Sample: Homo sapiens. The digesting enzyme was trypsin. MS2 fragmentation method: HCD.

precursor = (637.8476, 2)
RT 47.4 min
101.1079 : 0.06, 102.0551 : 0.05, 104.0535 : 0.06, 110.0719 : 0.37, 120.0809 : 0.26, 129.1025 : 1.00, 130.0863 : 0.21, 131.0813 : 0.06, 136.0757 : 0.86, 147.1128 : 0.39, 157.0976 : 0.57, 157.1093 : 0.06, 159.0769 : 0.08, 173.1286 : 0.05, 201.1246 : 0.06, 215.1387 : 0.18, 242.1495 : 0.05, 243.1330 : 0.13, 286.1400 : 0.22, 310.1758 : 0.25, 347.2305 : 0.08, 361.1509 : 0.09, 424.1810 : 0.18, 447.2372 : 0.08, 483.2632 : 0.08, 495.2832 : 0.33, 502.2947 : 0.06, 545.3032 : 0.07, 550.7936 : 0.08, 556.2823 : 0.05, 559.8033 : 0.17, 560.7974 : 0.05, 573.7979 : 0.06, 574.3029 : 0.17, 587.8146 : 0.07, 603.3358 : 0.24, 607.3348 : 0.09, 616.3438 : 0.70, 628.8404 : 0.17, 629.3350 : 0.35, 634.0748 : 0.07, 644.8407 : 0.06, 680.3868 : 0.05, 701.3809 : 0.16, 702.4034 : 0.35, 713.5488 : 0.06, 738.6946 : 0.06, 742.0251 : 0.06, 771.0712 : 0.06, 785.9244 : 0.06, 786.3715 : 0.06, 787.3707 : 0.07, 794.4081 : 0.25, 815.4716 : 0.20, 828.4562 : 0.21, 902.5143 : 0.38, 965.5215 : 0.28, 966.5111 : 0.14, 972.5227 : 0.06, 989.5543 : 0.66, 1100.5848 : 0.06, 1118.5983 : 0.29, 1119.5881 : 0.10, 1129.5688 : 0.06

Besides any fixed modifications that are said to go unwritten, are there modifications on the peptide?
Yes, namely carbamylation on the N-terminus.

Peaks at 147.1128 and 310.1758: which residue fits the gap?
The interval measures 163.0630 and matches tyrosine (Y), residue mass 163.0633.

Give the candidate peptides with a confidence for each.
[Carbamyl]-LESSIVRHYK
How sure: very strong

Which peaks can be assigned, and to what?
101.1079: Imm-K; 102.0551: Imm-E; 110.0719: Imm-H; 129.1025: a1; 130.0863: y1-NH3; 136.0757: Imm-Y; 147.1128: y1; 157.0976: b1; 173.1286: internal SI-CO; 201.1246: internal SI; 286.1400: b2; 310.1758: y2; 447.2372: y3; 483.2632: b8^2+; 495.2832: y8^2+; 550.7936: y9-H2O^2+; 556.2823: b9-NH3^2+; 559.8033: y9^2+; 603.3358: y4; 628.8404: precursor-H2O^2+; 629.3350: precursor-NH3^2+; 702.4034: y5; 828.4562: b7; 902.5143: y7; 965.5215: b8; 972.5227: y8-NH3; 989.5543: y8; 1100.5848: y9-H2O; 1118.5983: y9

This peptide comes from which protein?
Zinc finger protein Rlf (RLF, Q13129), residues 1562 to 1571.

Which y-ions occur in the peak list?
y1, y2, y3, y4, y5, y7, y8 and y9.